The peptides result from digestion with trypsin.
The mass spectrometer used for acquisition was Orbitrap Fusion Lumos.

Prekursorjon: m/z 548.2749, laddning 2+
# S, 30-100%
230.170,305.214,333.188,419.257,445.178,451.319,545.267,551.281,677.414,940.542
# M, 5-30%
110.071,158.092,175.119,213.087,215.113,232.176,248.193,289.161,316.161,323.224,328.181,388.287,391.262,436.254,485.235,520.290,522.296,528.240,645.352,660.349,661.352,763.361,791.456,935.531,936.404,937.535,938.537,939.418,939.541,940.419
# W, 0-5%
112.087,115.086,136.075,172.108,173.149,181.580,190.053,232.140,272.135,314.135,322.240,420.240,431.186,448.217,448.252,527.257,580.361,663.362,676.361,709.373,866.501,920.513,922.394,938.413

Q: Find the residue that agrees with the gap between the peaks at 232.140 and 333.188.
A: They sit 101.048 apart, and that matches threonine (T) (residue mass 101.048).

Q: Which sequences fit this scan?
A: (tmtpro)-MDPN(deam)TGR
ID confidence: 0.99
Also possible: nothing close

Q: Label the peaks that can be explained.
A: 112.087 [imm. R-NH3], 158.092 [y1-NH3], 175.119 [y1], 215.113 [y2-NH3], 232.140 [y2], 305.214 [whole tag], 314.135 [PN(deam)T internal], 316.161 [y3-NH3], 333.188 [y3], 431.186 [y4-NH3], 436.254 [b1], 448.217 [y4], 527.257 [y5-H2O], 528.240 [y5-NH3], 545.267 [y5], 551.281 [b2], 763.361 [b4]

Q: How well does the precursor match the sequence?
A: The theoretical value, m/z 548.2748, yields a relative error of +0.1 ppm.

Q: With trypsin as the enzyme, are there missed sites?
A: None present.